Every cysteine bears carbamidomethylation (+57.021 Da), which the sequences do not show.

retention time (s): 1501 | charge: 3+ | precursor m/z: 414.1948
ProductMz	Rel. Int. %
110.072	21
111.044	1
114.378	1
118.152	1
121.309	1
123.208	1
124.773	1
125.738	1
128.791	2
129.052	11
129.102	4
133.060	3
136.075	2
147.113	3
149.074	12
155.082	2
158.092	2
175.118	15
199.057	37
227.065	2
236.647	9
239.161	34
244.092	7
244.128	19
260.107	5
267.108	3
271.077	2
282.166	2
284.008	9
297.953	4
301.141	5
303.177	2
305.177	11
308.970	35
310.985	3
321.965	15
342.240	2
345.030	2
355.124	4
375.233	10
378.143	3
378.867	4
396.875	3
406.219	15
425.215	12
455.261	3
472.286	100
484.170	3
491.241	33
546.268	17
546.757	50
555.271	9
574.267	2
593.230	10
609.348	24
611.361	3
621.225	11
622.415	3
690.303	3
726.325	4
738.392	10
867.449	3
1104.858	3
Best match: MQDQEHPSIR, high
Modifications: none
Monoisotopic mass: 1239.5666 Da
Stretches of unproven order: D3-Q4, S8-I9
Interpreted peaks: 110.07 = imm(H); 158.09 = y(1)-NH3; 175.12 = y(1); 236.65 = y(4)++; 244.09 = int. QD; 260.11 = b(2); 267.11 = int. EH; 305.18 = y(5)++; 375.23 = y(3); 425.22 = y(7)-NH3++; 455.26 = y(4)-NH3; 472.29 = y(4); 491.24 = y(8)++; 546.27 = y(9)-H2O++; 546.76 = y(9)-NH3++; 555.27 = y(9)++; 609.35 = y(5); 738.39 = y(6)

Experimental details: Sampled organism(s): Homo sapiens. The spectra were recorded with HCD fragmentation.